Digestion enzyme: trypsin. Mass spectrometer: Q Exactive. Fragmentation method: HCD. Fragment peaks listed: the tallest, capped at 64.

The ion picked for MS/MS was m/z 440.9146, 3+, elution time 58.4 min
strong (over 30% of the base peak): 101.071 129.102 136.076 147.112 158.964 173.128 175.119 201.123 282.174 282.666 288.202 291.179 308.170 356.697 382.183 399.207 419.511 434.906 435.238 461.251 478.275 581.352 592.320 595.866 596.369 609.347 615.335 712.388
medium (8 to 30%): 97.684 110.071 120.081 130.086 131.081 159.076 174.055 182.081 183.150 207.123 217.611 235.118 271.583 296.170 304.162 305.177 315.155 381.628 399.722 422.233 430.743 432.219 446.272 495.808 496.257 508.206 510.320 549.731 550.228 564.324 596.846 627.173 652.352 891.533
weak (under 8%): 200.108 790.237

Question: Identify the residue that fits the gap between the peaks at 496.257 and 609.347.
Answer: The residue matching the gap of 113.090 is leucine or isoleucine (L/I), residue mass 113.084.

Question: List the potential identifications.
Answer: QNRPIPHW[Trp->Kynurenin]IR
Match confidence: 0.90

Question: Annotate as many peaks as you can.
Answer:
m/z 101.07: a1
m/z 110.07: imm. H
m/z 175.12: y1
m/z 200.11: b3 2+
m/z 207.12: int(PH-CO)
m/z 235.12: int(PH)
m/z 288.20: y2
m/z 296.17: b5-H2O 2+
m/z 304.16: int(W[Trp->Kynurenin]I)
m/z 305.18: b5 2+
m/z 308.17: y4 2+
m/z 356.70: y5 2+
m/z 382.18: b3-NH3
m/z 399.21: b3
m/z 422.23: b7 2+
m/z 434.91: parent-H2O 3+
m/z 435.24: parent-NH3 3+
m/z 461.25: y3-NH3
m/z 478.28: y3
m/z 496.26: b4
m/z 581.35: a5
m/z 592.32: b5-NH3
m/z 609.35: b5
m/z 615.34: y4
m/z 712.39: y5